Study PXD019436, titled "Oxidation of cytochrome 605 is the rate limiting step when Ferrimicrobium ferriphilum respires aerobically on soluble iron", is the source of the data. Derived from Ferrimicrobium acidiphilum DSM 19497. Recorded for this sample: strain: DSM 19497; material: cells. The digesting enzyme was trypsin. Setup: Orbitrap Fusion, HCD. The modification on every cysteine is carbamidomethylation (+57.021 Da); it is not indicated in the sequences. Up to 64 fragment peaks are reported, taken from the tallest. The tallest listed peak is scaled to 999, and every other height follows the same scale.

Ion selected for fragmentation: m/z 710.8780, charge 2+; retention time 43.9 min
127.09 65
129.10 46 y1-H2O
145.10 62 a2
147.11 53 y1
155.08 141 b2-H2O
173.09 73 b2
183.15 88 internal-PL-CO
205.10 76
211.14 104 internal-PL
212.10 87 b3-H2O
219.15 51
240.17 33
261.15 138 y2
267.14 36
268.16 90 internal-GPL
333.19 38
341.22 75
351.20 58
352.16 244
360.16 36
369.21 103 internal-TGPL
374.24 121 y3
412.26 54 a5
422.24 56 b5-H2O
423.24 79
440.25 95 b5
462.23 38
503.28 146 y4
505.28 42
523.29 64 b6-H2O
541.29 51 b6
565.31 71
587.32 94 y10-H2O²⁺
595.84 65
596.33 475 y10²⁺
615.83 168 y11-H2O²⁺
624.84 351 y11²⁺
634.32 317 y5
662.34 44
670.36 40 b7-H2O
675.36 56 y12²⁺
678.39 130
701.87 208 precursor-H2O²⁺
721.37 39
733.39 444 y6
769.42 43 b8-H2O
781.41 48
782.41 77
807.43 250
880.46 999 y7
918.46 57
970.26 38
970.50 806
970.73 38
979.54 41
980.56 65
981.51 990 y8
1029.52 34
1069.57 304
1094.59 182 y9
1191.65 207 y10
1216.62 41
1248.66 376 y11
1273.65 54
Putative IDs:
* ATGPLTFVMQ(+0.98)LNK: high
Chemical formula: C64H105N15O19S
Error: -1.2 ppm
Explained intensity: 68%
Cleavages seen: 12 of 12
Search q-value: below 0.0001
From protein: Oligopeptide-binding protein AppA (appA1, A0A0D8FR19)
Protein's organism: Ferrimicrobium acidiphilum
Residues whose order the peaks leave open: none